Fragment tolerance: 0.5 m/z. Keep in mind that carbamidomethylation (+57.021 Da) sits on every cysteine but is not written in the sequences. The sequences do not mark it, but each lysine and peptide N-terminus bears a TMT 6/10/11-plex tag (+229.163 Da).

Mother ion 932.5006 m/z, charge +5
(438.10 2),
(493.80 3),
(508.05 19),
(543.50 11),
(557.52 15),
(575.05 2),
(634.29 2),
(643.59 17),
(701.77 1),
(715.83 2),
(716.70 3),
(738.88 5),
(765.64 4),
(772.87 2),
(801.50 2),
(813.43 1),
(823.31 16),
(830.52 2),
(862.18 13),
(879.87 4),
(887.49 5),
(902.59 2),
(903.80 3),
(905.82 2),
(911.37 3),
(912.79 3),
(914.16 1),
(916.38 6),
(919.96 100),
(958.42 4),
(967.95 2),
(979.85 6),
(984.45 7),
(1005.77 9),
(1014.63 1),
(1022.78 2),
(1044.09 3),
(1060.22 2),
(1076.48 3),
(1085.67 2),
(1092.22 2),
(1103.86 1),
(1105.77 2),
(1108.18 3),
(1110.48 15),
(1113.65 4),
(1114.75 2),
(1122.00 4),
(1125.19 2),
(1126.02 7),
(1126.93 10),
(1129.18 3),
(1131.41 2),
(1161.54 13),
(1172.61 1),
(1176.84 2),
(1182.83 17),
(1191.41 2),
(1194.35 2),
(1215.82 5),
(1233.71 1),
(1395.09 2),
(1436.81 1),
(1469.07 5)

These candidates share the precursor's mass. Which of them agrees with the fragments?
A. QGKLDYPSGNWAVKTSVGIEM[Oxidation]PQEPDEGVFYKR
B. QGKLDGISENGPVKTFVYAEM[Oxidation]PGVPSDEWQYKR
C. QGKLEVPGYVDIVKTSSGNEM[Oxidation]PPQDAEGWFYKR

QGKLEVPGYVDIVKTSSGNEM[Oxidation]PPQDAEGWFYKR, option C. Matched b and y ions: 3 for A, 4 for B and 33 for C.

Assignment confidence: near certain, 99%
Annotation:
b5²⁺ 508.05
y6²⁺ 543.50
b6²⁺ 557.52
y8²⁺ 643.59
b9²⁺ 715.83
b11²⁺ 823.31
y12²⁺ 862.18
b13-H2O²⁺ 919.96
y22³⁺ 1005.77
y16-H2O²⁺ 1076.48
b6 1113.65
b6 13C 1114.75
y17²⁺ 1129.18
y27³⁺ or a7 1182.83
y28³⁺ 1215.82
b21²⁺ 1469.07